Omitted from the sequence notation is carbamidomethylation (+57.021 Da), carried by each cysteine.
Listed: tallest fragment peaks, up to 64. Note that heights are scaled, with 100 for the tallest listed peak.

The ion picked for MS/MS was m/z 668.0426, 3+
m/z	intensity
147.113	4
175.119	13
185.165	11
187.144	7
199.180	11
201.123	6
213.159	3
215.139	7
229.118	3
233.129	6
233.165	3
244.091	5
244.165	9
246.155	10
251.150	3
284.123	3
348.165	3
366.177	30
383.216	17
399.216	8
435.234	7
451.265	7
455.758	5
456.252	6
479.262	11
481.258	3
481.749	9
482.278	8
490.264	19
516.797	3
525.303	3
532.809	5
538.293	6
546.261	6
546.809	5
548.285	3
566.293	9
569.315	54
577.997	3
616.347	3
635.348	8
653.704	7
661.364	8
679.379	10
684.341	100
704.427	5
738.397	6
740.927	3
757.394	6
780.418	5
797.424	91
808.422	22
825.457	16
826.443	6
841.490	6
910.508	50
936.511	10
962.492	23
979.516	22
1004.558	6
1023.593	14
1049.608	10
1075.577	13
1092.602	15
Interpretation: IDHLSIEK[Carbamyl]LLIDSVHAR (confidence 99%)
Modifications: carbamylation on K8
Chemical formula: C88H148N26O27
Monoisotopic mass: 2001.1007 Da
Mass error: +2.6 ppm
Share of listed intensity explained: 77%
Protein match: Mediator of RNA polymerase II transcription subunit 14 (MED14, O60244)
Organism: Homo sapiens
Neutral mass: 2001.106 Da
Residues whose order the peaks leave open: I1-D2
Marked peaks: 684.341: y6, 797.424: y7, 569.315: y5, 910.508: y8, 366.177: b3, 962.492: b8-NH3, 979.516: b8, 808.422: b7, 490.264: b8++, 383.216: y3, 1092.602: b9, 1023.593: y9, 1075.577: b9-NH3, 175.119: y1, 479.262: b4, 936.511: y16-NH3++, 679.379: b6, 246.155: y2, 481.749: b8-NH3++, 566.293: b5, 661.364: b6-H2O, 399.216: y7++, 482.278: y4, 451.265: a4, 538.293: b9-NH3++, 233.129: y4-NH3++, 201.123: a2, 455.758: y8++, 546.809: b9++, 348.165: b3-H2O, 229.118: b2, 548.285: b5-H2O, 481.258: b8-H2O++, 251.150: int. HL

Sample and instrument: The specimen is from Homo sapiens. The sample: strain: LoVo. Protein cleavage by trypsin. Precursors were fragmented using HCD.